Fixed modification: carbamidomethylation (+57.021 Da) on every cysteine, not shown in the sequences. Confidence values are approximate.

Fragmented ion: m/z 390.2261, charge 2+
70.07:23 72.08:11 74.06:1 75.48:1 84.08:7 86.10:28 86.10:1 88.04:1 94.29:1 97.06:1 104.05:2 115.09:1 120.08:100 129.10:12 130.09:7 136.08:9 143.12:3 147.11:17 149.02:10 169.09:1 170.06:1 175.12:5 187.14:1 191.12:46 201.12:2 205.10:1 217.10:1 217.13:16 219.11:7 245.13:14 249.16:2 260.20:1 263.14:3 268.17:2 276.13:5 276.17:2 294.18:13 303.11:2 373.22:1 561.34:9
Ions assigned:
Imm-P 70.07
Imm-K-NH3 84.08
Imm-L/I 86.10
Imm-F 120.08
y1-H2O 129.10
y1-NH3 130.09
y1 147.11
a2 191.12
internal-FG 205.10
internal-PF-CO 217.13
b2 219.11
internal-PF 245.13
internal-GLP 268.17
b3 276.13
y2-H2O 276.17
y2 294.18
y3-H2O 373.22
y5 561.34
Assignment: AFGLPFK - likely
Precursor neutral mass: 778.438 Da

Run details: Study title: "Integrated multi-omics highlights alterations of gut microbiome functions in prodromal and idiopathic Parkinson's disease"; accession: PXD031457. Conditions of this sample: organism: human gut metagenome; material: feces. Digestion: trypsin. Data were collected on Q Exactive HF.